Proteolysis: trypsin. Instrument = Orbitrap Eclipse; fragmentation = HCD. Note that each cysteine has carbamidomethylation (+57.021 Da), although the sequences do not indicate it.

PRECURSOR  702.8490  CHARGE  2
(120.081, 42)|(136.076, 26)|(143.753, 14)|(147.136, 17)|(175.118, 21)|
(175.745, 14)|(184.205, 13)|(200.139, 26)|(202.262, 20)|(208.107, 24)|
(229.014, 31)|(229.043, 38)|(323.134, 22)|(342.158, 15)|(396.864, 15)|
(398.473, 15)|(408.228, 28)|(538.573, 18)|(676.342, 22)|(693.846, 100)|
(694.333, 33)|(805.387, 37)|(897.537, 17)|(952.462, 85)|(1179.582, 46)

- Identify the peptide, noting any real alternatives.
  QPNIFEMLQER (99%)

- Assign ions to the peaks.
  175.118 [y1], 676.342 [y5], 805.387 [y6], 952.462 [y7], 1179.582 [y9], 208.107 [b2-H2O], 323.134 [b3-NH3], 693.846 [p-H2O²⁺], 694.333 [p-NH3²⁺], 120.081 [F immonium]

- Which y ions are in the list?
  y1, y5, y6, y7 and y9.

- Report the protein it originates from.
  E3 ubiquitin-protein ligase HECW1 (HECW1, Q76N89), residues 1125 to 1135.

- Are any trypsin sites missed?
  None present.